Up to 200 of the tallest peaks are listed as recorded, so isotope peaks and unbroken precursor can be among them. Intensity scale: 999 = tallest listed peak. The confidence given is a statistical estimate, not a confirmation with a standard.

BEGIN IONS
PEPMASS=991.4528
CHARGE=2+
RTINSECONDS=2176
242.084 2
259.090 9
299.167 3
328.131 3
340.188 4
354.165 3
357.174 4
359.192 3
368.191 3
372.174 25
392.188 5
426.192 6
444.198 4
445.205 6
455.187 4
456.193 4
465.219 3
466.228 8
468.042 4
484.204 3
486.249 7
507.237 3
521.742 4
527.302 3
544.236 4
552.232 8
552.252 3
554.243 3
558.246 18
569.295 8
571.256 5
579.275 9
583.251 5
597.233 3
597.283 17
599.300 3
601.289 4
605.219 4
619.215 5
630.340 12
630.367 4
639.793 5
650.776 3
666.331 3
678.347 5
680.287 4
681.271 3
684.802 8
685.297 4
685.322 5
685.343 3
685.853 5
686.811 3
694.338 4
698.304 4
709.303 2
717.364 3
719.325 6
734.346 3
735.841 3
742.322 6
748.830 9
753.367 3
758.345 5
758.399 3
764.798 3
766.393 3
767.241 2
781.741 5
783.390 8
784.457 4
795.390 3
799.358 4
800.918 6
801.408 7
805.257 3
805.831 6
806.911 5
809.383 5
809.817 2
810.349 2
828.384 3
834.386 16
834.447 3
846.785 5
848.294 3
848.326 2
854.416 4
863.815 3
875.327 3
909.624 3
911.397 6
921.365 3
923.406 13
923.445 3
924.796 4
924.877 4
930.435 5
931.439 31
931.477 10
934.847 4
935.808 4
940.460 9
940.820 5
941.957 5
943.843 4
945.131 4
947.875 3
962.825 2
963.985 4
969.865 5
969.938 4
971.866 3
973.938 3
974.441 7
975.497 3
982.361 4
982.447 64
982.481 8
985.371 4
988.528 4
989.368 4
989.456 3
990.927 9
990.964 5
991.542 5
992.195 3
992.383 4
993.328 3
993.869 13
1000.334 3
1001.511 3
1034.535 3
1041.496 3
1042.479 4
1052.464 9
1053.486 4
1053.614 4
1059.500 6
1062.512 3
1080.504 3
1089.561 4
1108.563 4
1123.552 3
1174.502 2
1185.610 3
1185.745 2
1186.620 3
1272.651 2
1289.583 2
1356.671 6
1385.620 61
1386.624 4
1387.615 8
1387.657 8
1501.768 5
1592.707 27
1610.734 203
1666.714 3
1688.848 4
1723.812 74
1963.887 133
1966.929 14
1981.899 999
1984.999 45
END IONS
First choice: EELPQPNDQPYINHC[+57.0215]K (probable, 90%)
PTMs: carbamidomethylation on C15 | Chemical formula: C85H128N24O29S | Calculated mass: 1980.9000 Da | Error: -4.5 ppm | Explained intensity: 68% | Cleavages seen: 9 of 15 | Residues the ladder does not order: P4-Q5, N7-D8, Y11-I12, H14-K16
Explained peaks: 444.198 -> y3 +HC[+57.0215]K, 558.246 -> y4 +N, 834.386 -> y6 +YI, 931.439 -> y7 +P, 1059.500 -> y8 +Q, 1385.620 -> y11 +PND, 1610.734 -> y13 +PQ, 1723.812 -> y14 +L, 259.090 -> b2 +EE, 372.174 -> b3 +L, 597.283 -> b5 +PQ, 694.338 -> b6 +P, 923.406 -> b8 +ND, 426.192 -> y3-H2O, 1042.479 -> y8-NH3, 521.742 -> y8-NH3²⁺, 684.802 -> y11-NH3²⁺, 748.830 -> y12-NH3²⁺, 1592.707 -> y13-H2O, 354.165 -> b3-H2O, 579.275 -> b5-H2O, 982.447 -> p-H2O²⁺, 1981.899 -> p, 340.188 -> int ELP, 455.187 -> int QPND, 1386.624 -> y11+i

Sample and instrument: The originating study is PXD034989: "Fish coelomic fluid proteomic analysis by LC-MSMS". Enzyme: trypsin. Spectra from timsTOF Pro.